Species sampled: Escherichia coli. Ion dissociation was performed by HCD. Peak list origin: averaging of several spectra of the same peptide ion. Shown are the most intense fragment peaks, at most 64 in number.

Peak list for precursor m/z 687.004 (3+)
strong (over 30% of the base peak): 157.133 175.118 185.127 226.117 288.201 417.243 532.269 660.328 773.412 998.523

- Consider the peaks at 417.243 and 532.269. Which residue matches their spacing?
  The gap is 115.026, which matches asparagine (N) with deamidation, residue mass 115.027.

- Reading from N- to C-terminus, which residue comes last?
  Arginine, symbol R.

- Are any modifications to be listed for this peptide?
  Yep: deamidation on N14.

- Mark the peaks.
  175.118 y1 | 288.201 y2 | 417.243 y3 | 532.269 y4 | 660.328 y5 | 773.412 y6 | 998.523 y8 | 185.127 b2 | 157.133 a2 | 226.117 PQ internal

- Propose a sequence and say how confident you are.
  ALLEFDDQEPQLQN(+0.98)EIR
How sure: near certain

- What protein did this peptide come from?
  Phosphoenolpyruvate synthase (ppsA, P23538), residues 526 to 542.

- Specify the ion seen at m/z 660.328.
  The ion observed at m/z 660.328 is y5. It represents the last 5 residues (QNEIR), charge 1+.